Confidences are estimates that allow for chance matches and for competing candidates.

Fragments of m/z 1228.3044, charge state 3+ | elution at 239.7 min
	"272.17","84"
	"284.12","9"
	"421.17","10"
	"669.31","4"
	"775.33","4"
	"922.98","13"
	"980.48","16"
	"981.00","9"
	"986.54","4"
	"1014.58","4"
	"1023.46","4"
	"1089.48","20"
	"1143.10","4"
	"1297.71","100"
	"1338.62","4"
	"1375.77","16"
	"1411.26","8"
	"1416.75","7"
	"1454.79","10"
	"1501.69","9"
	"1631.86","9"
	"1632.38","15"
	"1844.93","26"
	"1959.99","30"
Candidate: FSADPADASAGVPLVVLIN[Deamidated]GGSASASEIVAGALQDQKR [possible]
Peak assignments:
ion	m/z
internal ADP	284.12
b4	421.17
b8	775.33
y19++	922.98
y20++	980.48
y9	986.54
b12	1089.48
y23++	1143.10
y26++	1297.71
y28++	1375.77
y29++	1411.26
y30++	1454.79
y34++	1631.86
y19	1844.93
y20	1959.99

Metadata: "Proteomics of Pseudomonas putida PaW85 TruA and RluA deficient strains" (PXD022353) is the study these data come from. Sampled organism(s): Pseudomonas putida KT2440. Sample conditions: strain: PaW85 (KT2440 isogenic); material: whole cells; genotype: truA deletion; medium: M9 glucose + casamino acids; time: mid-log phase. Enzyme: trypsin. Mass spectrometer: LTQ Orbitrap XL.